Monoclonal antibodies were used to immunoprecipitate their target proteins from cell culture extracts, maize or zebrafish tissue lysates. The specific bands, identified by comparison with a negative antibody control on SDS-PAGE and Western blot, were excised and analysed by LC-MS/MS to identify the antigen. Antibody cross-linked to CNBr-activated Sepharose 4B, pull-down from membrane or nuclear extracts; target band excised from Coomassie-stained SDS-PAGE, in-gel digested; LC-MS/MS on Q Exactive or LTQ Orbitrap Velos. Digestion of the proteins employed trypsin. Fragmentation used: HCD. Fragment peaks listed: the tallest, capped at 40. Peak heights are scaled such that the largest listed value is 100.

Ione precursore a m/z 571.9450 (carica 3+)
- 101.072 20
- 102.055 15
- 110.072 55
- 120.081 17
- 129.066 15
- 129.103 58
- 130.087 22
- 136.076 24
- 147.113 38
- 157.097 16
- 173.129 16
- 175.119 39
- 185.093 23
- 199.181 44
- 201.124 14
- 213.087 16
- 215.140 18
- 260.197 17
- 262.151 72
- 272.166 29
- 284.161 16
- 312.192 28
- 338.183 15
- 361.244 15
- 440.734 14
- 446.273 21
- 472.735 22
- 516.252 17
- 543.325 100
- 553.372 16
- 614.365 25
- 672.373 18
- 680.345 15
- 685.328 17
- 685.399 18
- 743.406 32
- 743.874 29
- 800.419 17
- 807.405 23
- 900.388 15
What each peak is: 175.12 = y1; 446.27 = y4; 543.33 = y5; 272.17 = y5^2; 614.37 = y6; 685.40 = y7; 900.39 = b9; 102.06 = E immonium; 110.07 = H immonium
Putative peptide: AM[Oxidation]IGHTDSAEAAPGTIR
ID confidence: highly likely
PTMs: oxidation on M2 | Theoretical neutral mass: 1712.8152 Da | Precursor error: -1.2 ppm | Explained intensity: 31% | Bond coverage: 6 of 16 | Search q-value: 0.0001 | Protein: Nucleoside diphosphate kinase, mitochondrial (NME4, O00746) | Protein positions: 122-138 | Precursor neutral mass: 1712.813 Da | Order not fixed by the main ion series: A1-A9, G14-I16